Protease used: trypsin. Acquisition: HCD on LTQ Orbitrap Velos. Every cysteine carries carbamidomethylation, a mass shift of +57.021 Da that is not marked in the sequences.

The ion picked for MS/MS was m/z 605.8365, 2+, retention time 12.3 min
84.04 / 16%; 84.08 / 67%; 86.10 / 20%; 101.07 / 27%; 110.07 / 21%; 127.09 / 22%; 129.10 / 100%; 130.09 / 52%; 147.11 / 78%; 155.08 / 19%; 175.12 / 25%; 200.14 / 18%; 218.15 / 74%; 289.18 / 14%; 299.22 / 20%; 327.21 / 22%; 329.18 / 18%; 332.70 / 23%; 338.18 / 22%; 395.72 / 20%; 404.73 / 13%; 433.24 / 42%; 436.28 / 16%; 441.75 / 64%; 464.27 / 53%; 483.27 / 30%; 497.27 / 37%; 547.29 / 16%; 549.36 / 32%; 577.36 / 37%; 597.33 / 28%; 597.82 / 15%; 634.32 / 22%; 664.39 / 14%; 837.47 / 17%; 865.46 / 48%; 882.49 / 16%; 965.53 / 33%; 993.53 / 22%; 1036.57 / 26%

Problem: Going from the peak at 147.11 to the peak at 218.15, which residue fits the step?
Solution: Here the gap is 71.04, a match for alanine (A) with its residue mass of 71.04.

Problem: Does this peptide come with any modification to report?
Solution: No, none to report.

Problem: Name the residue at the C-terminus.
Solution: Lysine, written K.

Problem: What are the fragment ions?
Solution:
Imm-Q-NH3	84.04
Imm-K-NH3	84.08
Imm-L/I	86.10
Imm-Q	101.07
Imm-H	110.07
y1-H2O	129.10
y1-NH3	130.09
y1	147.11
y2-H2O	200.14
y2	218.15
a3	299.22
b3	327.21
y3-NH3	329.18
b6^2	332.70
internal HLS	338.18
b8-H2O^2	395.72
b8^2	404.73
b9^2	433.24
a4	436.28
b4	464.27
y10-H2O^2	483.27
b10^2	497.27
a5	549.36
b5	577.36
prec-NH3^2	597.33
y7	634.32
b6	664.39
a9	837.47
b9	865.46
y10-H2O	965.53
b10	993.53
y11-H2O	1036.57

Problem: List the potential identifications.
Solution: RAVHLSSGGQAK [firm]